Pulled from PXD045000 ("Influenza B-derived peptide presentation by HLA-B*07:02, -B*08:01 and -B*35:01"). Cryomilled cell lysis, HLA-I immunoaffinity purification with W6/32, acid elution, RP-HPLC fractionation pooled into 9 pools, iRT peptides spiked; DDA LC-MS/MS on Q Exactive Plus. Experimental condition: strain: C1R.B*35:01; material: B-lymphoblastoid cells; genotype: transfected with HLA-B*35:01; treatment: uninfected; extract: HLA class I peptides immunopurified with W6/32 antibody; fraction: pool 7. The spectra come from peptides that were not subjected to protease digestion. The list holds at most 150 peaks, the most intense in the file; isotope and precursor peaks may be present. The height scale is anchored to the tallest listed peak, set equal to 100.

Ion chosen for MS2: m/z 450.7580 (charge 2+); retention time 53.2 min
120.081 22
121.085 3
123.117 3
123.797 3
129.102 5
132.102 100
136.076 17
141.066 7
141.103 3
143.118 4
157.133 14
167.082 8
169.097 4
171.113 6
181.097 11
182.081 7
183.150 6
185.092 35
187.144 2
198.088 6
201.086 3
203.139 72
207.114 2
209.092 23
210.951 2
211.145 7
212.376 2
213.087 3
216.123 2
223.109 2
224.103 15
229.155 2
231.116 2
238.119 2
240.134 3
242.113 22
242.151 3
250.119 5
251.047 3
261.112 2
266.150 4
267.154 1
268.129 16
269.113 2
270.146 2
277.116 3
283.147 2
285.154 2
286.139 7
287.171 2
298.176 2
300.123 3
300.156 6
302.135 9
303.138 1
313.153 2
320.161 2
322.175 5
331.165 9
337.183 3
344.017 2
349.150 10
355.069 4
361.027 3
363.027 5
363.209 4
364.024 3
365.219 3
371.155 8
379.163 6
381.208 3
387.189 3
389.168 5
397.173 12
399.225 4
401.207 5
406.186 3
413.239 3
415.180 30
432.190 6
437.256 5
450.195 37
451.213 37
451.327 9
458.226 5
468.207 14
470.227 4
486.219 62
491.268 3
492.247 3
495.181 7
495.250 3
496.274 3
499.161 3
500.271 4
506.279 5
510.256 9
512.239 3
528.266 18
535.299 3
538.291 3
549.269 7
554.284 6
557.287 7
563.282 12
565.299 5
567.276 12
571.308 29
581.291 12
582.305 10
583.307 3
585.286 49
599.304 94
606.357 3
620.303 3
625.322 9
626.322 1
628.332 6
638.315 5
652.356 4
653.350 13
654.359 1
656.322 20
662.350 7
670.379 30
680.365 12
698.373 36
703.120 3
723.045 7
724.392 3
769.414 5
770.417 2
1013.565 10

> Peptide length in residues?
Peptide length = 9 residues.

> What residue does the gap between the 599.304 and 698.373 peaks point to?
Gap: 99.069 | Match: valine (V) | Residue mass: 99.068

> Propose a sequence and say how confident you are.
LPSTEAVAL
Estimated probability: 0.95
Next best: none close

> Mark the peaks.
y1: 132.102
a2: 183.150
y2: 203.139
b2: 211.145
int(AVA): 242.151
int(PST-H2O): 268.129
int(PST): 286.139
b3: 298.176
int(EAV): 300.156
int(TEA): 302.135
int(TEA) iso1: 303.138
int(STEA): 389.168
b4: 399.225
int(TEAV): 401.207
int(PSTE): 415.180
int(PSTEA): 486.219
a5: 500.271
b5-H2O: 510.256
b5: 528.266
a6: 571.308
b6-H2O: 581.291
int(PSTEAV): 585.286
b6: 599.304
a7: 670.379
b7-H2O: 680.365
b7: 698.373
b8: 769.414
b8 iso1: 770.417

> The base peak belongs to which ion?
The ion at m/z 132.102 is y1, corresponding to the last residue (L), charge 1+.

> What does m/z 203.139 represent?
Ion: y2. m/z: 203.139. Corresponds to the last 2 residues (AL), charge 1+.